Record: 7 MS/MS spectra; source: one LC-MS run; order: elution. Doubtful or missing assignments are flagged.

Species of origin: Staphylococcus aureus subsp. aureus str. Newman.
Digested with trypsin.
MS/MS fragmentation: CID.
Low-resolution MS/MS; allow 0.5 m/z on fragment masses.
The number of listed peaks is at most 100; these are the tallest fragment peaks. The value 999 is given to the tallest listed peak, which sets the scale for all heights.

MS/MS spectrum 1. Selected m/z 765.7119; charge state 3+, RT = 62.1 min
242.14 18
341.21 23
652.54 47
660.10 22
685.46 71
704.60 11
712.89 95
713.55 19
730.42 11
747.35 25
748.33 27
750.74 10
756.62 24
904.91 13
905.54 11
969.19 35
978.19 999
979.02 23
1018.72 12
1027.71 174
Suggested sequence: (+57.02)-ALVPSGASTGEHEAVELRDGDK
Est. probability: 0.40
Also possible: none
Marked peaks: 242.14 = b2; 341.21 = b3; 652.54 = y19^3; 969.19 = y19-18^2; 978.19 = y19^2; 1027.71 = y20^2

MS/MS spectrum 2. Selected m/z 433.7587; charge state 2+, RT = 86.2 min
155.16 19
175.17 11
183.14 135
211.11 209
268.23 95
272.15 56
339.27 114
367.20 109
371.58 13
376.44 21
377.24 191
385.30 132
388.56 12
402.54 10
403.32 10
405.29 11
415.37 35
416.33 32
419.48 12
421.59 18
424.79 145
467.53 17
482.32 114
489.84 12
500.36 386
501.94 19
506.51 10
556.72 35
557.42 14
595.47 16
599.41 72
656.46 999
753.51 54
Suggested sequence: unassigned

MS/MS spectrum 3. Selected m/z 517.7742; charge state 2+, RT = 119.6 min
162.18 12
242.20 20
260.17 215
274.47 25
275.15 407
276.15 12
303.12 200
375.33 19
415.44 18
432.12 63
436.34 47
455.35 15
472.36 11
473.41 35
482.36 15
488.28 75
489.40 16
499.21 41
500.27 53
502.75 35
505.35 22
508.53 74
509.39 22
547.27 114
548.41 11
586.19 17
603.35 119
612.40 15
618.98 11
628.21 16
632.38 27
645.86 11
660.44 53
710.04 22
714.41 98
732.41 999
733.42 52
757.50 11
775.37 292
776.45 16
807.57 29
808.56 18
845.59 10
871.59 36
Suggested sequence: (+26.02)-YLEDIDLK
Est. probability: 0.80
Also possible: none
Marked peaks: 242.20 = y2-18; 260.17 = y2; 275.15 = a2; 303.12 = b2; 432.12 = b3; 488.28 = y4; 489.40 = y4 isotope; 547.27 = b4; 548.41 = b4 isotope; 603.35 = y5; 632.38 = a5; 660.44 = b5; 714.41 = y6-18; 732.41 = y6; 733.42 = y6 isotope; 775.37 = b6; 776.45 = b6 isotope

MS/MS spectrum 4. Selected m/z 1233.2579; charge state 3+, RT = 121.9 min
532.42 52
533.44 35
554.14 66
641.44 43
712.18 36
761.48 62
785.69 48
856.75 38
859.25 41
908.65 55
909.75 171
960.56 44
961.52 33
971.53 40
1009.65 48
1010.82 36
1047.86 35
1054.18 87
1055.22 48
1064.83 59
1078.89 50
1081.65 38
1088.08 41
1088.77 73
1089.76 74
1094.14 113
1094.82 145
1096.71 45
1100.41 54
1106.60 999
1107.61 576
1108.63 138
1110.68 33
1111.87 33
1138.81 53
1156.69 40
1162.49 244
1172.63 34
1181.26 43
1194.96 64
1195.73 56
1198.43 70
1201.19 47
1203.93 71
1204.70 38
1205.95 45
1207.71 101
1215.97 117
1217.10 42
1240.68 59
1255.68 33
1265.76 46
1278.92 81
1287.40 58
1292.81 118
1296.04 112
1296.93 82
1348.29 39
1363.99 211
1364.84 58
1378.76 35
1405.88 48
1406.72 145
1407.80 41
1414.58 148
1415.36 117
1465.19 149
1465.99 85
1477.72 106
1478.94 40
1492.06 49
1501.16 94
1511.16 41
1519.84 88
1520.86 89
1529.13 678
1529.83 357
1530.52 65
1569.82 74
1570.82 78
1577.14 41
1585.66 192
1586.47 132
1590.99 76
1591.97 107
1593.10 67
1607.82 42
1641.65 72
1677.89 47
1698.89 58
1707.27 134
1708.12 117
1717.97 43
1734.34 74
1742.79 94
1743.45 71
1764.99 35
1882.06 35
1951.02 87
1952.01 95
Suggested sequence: NVADQIGATTHVGNVLSSDTFYN(+0.98)ADPTFNDAWKK
Est. probability: 0.80
Also possible: none
Marked peaks: 532.42 = y4; 641.44 = b6; 761.48 = y6; 908.65 = y7; 971.53 = b10; 1009.65 = y8; 1010.82 = y8 isotope; 1064.83 = b21^2; 1106.60 = y9; 1107.61 = y9 isotope; 1162.49 = y32^3; 1207.71 = b12; 1292.81 = y11; 1296.04 = y23^2; 1363.99 = y24^2; 1378.76 = b14; 1414.58 = y25^2; 1465.19 = y26^2; 1477.72 = b15; 1501.16 = y27^2; 1529.13 = y28^2; 1570.82 = y13; 1585.66 = y29^2; 1590.99 = b16; 1677.89 = b17; 1707.27 = y31^2; 1717.97 = y14; 1742.79 = y32^2; 1764.99 = b18

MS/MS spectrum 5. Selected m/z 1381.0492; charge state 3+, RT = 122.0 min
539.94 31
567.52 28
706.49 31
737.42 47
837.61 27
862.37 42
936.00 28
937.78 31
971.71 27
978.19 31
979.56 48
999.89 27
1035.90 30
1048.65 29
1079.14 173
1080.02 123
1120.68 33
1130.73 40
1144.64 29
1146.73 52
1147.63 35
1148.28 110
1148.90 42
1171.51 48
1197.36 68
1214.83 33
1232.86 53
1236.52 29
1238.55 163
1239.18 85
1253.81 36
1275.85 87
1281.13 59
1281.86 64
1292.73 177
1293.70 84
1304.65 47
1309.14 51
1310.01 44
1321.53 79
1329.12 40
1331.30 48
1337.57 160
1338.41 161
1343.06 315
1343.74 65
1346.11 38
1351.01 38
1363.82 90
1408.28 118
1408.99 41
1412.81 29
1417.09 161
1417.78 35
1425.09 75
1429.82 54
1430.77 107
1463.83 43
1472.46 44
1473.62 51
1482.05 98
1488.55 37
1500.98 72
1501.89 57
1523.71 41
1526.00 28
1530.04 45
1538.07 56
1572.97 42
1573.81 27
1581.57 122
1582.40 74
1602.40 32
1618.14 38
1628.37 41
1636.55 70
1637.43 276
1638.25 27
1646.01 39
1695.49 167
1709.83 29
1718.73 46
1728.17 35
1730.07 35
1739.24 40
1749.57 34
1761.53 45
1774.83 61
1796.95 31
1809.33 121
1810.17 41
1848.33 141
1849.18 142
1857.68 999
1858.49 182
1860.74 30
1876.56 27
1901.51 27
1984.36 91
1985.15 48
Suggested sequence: DAIKPNLVQSIEGTPALVHGGPFANIAHGC(+57.02)N(+0.98)SILATETAR
Est. probability: 0.40
Also possible: DAIKPNLVQSIEGTPALVHGGPFAN(+0.98)IAHGC(+57.02)NSILATETAR, 0.15
These differ only in where the modification sits.
Marked peaks (top candidate): 979.56 = b9; 1048.65 = b10-18; 1148.28 = y22^2; 1236.52 = y11; 1338.41 = y26^2; 1343.06 = y39^3; 1408.28 = y28-18^2; 1412.81 = y13-18; 1417.09 = y28^2; 1430.77 = y13; 1482.05 = y29^2; 1646.01 = y32^2; 1695.49 = y33^2; 1730.07 = b17-18; 1809.33 = y35^2; 1857.68 = y36^2; 1984.36 = b39^2 or b19

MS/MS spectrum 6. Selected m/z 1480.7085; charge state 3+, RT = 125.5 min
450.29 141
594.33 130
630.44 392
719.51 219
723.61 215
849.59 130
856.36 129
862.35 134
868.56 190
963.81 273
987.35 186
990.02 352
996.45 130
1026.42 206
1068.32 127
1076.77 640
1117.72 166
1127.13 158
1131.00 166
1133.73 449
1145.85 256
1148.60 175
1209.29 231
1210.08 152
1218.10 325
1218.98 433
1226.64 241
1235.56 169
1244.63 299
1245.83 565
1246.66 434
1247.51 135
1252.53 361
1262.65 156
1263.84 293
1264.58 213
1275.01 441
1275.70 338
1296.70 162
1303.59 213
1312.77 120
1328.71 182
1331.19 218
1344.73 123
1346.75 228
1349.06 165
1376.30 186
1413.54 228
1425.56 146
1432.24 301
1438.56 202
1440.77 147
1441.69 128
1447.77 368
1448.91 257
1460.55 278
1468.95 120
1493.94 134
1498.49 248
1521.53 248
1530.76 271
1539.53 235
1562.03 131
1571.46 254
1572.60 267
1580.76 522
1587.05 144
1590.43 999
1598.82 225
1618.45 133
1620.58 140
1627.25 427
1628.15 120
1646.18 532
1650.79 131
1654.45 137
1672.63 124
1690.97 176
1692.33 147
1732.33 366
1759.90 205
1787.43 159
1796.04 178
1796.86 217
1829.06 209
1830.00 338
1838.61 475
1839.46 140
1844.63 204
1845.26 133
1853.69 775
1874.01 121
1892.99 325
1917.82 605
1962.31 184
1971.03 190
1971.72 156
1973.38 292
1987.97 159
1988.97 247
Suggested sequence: ELKEEHGYFEPQQFENPAN(+0.98)PEVHELTTGPELLQQFEGK
Est. probability: 0.65
Also possible: ELKEEHGYFEPQQFEN(+0.98)PANPEVHELTTGPELLQQFEGK, 0.10; ELKEEHGYFEPQQFENPANPEVHELTTGPELLQQFEGK as its M+1 isotope, 0.10
Marked peaks (top candidate): 719.51 = y6-17; 849.59 = y7; 963.81 = y17^2; 1076.77 = y19^2; 1133.73 = b9; 1218.10 = y22^2; 1244.63 = b10-18; 1245.83 = y11; 1246.66 = y11 isotope; 1262.65 = b10; 1275.01 = y23^2; 1346.75 = y12; 1376.30 = b23^2; 1413.54 = y25^2; 1440.77 = b24^2; 1447.77 = y13; 1448.91 = y13 isotope; 1654.45 = y29^2; 1874.01 = b15-18; 1971.03 = y34^2; 1987.97 = b16-18; 1988.97 = b16-17

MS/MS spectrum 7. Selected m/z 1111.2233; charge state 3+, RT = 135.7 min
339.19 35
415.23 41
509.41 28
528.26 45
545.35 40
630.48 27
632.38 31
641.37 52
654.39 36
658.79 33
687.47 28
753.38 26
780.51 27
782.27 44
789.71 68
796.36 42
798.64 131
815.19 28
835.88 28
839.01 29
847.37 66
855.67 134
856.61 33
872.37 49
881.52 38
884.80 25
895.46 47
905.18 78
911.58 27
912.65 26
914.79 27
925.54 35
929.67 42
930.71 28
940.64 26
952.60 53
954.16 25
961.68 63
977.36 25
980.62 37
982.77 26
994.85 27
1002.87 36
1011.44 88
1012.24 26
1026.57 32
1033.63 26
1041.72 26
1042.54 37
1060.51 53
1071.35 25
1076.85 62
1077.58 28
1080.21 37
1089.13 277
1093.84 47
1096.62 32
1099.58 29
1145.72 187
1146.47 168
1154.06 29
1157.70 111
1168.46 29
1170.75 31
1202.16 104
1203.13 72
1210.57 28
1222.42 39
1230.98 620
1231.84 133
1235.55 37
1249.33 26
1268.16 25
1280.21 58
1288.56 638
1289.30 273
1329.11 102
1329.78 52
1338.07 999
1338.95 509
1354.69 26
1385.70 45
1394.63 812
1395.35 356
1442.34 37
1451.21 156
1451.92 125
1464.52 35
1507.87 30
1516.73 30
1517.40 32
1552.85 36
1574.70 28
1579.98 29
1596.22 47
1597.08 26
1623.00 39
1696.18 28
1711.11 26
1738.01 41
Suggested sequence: QGDMIIVDGLN(+0.98)GDVIVNPTEDELIAYQDKR
Est. probability: 0.80
Also possible: QGDMIIVDGLNGDVIVN(+0.98)PTEDELIAYQDKR, 0.05
These differ only in where the modification sits.
Marked peaks (top candidate): 545.35 = b5; 780.51 = y6; 872.37 = b8; 952.60 = y16^2; 1011.44 = y27^3; 1042.54 = b10; 1145.72 = y20^2; 1157.70 = b11; 1202.16 = y21^2; 1230.98 = y22^2; 1288.56 = y23^2; 1329.11 = y24-17^2 or y24-18^2; 1338.07 = y24^2; 1394.63 = y25^2; 1451.21 = y26^2